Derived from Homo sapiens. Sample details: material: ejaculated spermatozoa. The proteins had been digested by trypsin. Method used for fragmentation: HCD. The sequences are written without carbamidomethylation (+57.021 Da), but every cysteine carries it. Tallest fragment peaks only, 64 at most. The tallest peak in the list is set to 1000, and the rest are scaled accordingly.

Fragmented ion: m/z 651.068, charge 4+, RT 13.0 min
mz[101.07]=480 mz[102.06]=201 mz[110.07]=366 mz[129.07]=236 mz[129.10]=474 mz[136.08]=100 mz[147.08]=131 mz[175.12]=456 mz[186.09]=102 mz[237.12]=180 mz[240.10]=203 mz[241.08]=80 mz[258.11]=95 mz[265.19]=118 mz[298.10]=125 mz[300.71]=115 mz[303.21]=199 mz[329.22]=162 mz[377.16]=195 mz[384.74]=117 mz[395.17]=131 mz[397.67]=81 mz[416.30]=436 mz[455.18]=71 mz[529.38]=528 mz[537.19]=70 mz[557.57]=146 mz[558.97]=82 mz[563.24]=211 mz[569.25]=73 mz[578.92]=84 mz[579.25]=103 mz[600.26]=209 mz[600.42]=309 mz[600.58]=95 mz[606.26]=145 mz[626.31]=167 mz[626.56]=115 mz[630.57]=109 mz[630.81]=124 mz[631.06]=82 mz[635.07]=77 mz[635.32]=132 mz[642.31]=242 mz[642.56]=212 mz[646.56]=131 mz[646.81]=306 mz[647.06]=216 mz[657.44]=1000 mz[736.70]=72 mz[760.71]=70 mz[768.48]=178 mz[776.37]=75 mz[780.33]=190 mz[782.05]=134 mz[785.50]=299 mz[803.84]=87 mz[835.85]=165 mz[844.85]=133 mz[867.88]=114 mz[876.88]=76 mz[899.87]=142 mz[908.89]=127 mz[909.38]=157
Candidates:
* EQHCKEDSERLM[+15.9949]EQQGALLKR (near certain, 99%)
Formula: C105H177N35O38S2 | Monoisotopic mass: 2600.2435 Da | Share of listed intensity explained: 70% | Backbone bonds with an ion: 12 of 20 | Protein's organism: Homo sapiens | Stretches of unproven order: E1-Q2, C4-D7, S8-M12
Fragment annotation: 175.12 [y1+] | 303.21 [y2+] | 416.30 [y3+] | 529.38 [y4+] | 265.19 [y4++] | 600.42 [y5+] | 300.71 [y5++] | 657.44 [y6+] | 329.22 [y6++] | 785.50 [y7+] | 558.97 [y14+++] | 782.05 [y19+++] | 258.11 [b2+] | 395.17 [b3+] | 780.33 [b12++] | 844.85 [b13++] | 908.89 [b14++] | 606.26 [b14+++] | 768.48 [y7-NH3+] | 384.74 [y7-NH3++] | 240.10 [b2-H2O+] | 241.08 [b2-NH3+] | 377.16 [b3-H2O+] | 537.19 [b4-H2O+] | 397.67 [b6-H2O++] | 455.18 [b7-H2O++] | 835.85 [b13-H2O++] | 899.87 [b14-H2O++] | 102.06 [a1+] | 635.07 [precursor-CH4SO++++] | 646.56 [precursor-H2O++++] | 646.81 [precursor-NH3++++] | 129.07 [int GA] | 186.09 [int QG] | 298.10 [int HC] | 101.07 [imm. Q] | 110.07 [imm. H] | 635.32 [precursor-CH4SO++++ 13C] | 647.06 [precursor-NH3++++ 13C]